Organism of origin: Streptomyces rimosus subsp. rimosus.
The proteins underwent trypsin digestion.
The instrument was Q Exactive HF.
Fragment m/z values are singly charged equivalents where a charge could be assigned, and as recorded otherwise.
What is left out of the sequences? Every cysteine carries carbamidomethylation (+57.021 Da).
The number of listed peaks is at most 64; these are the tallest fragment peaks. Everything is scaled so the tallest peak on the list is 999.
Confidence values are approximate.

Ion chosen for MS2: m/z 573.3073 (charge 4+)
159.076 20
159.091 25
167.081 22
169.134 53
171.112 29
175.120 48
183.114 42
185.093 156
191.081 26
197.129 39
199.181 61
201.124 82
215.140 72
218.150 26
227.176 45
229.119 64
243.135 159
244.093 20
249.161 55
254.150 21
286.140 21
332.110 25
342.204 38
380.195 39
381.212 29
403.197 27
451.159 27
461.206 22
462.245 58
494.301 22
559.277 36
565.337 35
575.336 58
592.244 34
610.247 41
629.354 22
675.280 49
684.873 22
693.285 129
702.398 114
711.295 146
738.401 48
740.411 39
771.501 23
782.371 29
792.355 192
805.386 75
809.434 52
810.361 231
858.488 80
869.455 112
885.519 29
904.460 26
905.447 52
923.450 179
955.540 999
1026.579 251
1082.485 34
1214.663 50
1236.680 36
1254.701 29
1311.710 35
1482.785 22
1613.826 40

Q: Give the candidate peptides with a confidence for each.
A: EIHDDTVLLEVAPGVHALYAK - secure, 99%

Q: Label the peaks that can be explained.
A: 955.540 [y(9)], 1026.579 [y(10)], 810.361 [b(7)], 792.355 [b(7)-H2O], 923.450 [b(8)], 243.135 [b(2)], 711.295 [b(6)], 693.285 [b(6)-H2O], 702.398 [y(6)], 201.124 [y(2)-NH3], 858.488 [y(8)], 215.140 [a(2)], 229.119 [int(EV)], 199.181 [int(LL-CO)], 575.336 [int(PGVHAL)], 462.245 [int(PGVHA)], 905.447 [b(8)-H2O], 227.176 [int(LL)], 610.247 [b(5)], 380.195 [b(3)], 342.204 [int(LEV)], 1236.680 [y(12)-H2O], 565.337 [y(5)], 592.244 [b(5)-H2O], 171.112 [int(VA)], 381.212 [y(3)], 1254.701 [y(12)], 782.371 [a(7)], 218.150 [y(2)], 332.110 [int(DDT)], 494.301 [y(4)], 254.150 [int(PGV)]